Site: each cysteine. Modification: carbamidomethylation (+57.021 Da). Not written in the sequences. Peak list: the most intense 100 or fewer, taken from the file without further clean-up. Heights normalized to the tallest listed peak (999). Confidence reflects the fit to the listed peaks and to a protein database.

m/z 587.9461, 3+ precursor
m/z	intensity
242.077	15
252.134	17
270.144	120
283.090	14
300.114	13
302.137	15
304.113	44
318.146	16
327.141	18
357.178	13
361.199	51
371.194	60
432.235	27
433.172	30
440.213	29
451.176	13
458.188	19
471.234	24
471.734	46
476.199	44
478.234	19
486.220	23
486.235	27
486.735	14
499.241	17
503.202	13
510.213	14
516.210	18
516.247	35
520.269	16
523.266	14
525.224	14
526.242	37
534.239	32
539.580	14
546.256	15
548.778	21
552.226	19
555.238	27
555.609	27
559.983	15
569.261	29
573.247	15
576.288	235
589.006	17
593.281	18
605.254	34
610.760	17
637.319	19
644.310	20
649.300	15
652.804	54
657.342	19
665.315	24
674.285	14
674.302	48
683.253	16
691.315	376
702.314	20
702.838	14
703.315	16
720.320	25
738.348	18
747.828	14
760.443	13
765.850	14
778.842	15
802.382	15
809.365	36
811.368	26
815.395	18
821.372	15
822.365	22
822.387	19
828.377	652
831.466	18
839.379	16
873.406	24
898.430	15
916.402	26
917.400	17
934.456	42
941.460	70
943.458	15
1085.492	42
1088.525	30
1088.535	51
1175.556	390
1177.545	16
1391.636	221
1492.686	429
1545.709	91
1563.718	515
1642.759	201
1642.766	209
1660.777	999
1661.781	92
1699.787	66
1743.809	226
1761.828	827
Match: TPATSESFIHDGSAWR
Est. probability: 0.99
Precursor mass error: +2.6 ppm; Explained intensity: 75%; Bonds covered: 13 of 15; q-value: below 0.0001; Protein: Uncharacterized protein (CCNA_01371, A0A0H3C971); Observed mass: 1760.816 Da; Order not shown by the fragments: G12-S13, W15-R16
Peak labels:
- y15, 1660.777
- precursor, 1761.828
- y7, 828.377
- y14, 1563.718
- y13, 1492.686
- y10, 1175.556
- y6, 691.315
- y5, 576.288
- y12, 1391.636
- y15-18, 1642.759
- b3, 270.144
- y15+i, 1661.781
- y14-18, 1545.709
- y8, 941.460
- b4, 371.194
- y11^2, 652.804
- y2, 361.199
- b7, 674.302
- int(SES), 304.113
- b9, 934.456
- y9, 1088.525
- b5-18, 440.213
- b6-18, 569.261
- y3, 432.235
- y8^2, 471.234
- int(PATSE), 486.220
- y15-17^2, 822.387
- b3-18, 252.134
- b8, 821.372
- y6-17, 674.285
- int(PATS), 357.178

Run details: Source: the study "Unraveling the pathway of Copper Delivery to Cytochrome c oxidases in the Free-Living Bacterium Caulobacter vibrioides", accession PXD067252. Sample organism: Caulobacter vibrioides NA1000. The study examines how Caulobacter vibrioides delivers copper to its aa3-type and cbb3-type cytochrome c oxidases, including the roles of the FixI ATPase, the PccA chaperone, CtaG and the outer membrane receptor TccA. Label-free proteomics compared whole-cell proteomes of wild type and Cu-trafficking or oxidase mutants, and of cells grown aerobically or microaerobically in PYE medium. The sample: strain: NA1000; material: whole cells. Protein digestion was performed with trypsin. The peptides were measured on timsTOF Pro.